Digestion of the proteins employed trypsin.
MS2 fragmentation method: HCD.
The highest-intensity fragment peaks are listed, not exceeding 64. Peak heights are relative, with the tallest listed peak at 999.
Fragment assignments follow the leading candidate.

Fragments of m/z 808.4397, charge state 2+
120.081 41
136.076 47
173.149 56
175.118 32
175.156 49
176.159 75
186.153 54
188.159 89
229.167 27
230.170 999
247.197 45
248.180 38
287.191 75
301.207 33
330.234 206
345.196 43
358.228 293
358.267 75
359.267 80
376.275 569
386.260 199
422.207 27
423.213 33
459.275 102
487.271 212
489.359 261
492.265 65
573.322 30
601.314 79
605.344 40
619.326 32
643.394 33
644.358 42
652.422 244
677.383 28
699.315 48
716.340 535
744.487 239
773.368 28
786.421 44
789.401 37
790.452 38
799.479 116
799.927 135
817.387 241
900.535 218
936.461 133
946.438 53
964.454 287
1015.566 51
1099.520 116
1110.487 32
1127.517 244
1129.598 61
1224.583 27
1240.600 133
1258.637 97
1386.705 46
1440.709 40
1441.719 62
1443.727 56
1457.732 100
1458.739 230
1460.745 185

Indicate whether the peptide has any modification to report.
Yes, as follows: a TMT 6/10/11-plex tag on the N-terminus and a TMT 6/10/11-plex tag on K9.

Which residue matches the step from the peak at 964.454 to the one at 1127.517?
Measured gap 163.063 versus residue mass 163.063: a match to tyrosine (Y).

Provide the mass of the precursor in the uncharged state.
1614.865 Da; that is (m/z − 1.00728) times 2.

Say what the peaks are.
376.275 (y1), 489.359 (y2), 652.422 (y3), 900.535 (y5), 1015.566 (y6), 1129.598 (y7), 1258.637 (y8), 358.228 (b1), 487.271 (b2), 601.314 (b3), 716.340 (b4), 817.387 (b5), 964.454 (b6), 1127.517 (b7), 1240.600 (b8), 358.267 (y1-H2O), 699.315 (b4-NH3), 946.438 (b6-H2O), 1110.487 (b7-NH3), 330.234 (a1), 459.275 (a2), 573.322 (a3), 936.461 (a6), 1099.520 (a7), 799.927 (precursor-NH3^2), 120.081 (imm(F)), 136.076 (imm(Y)), 230.170 (cleaved tag)

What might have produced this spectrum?
1. (tmt)-QENDTFYIK(tmt), confident